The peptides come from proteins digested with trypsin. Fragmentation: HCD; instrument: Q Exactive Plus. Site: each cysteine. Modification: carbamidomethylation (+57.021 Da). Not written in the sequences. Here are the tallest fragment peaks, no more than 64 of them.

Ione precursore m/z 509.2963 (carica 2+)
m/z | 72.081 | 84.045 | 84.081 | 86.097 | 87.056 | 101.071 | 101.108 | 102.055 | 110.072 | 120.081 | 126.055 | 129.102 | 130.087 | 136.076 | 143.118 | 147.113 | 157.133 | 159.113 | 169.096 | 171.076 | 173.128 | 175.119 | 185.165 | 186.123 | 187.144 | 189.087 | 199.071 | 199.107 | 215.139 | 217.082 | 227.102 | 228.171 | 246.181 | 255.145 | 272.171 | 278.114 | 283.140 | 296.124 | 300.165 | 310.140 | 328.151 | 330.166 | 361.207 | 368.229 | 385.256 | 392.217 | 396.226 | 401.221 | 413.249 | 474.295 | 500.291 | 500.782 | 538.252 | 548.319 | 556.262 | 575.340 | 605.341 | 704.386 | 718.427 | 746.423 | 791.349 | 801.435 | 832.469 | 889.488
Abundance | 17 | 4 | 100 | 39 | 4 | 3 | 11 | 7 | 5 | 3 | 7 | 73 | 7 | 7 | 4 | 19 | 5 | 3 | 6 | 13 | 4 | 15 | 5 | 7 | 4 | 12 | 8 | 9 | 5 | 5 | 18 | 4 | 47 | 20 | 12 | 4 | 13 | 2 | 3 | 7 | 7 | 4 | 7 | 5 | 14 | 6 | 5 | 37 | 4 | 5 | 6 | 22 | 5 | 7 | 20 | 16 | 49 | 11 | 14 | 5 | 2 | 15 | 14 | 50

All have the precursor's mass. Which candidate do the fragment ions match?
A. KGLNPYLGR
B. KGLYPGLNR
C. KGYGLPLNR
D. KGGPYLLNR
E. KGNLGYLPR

Best fit: E
The b and y ion matches total 6 for A, 4 for B, 4 for C, 4 for D and 12 for E.

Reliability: very strong
Ions assigned:
- imm(K-NH3), 84.081
- y8, 889.488
- y5, 605.341
- imm(L/I), 86.097
- p-NH3^2, 500.782
- y2-NH3, 255.145
- y1, 175.119
- y3, 385.256
- y7, 832.469
- y6, 718.427
- b3-NH3, 283.140
- y2, 272.171
- a1, 101.108
- y4, 548.319
- imm(Y), 136.076
- b2, 186.123
- b2-NH3, 169.096
- p-H2O^2, 500.291
- y3-NH3, 368.229
- b4-NH3, 396.226
- b7, 746.423
- imm(N), 87.056
- b4, 413.249
- b3, 300.165
Apparently also in the isolation window: ESPETIDVK/2 at m/z 509.26, with y1 147.113, b2 217.082, y2 246.181, y3 361.207, y4 474.295, y5 575.340, y6 704.386, y7 801.435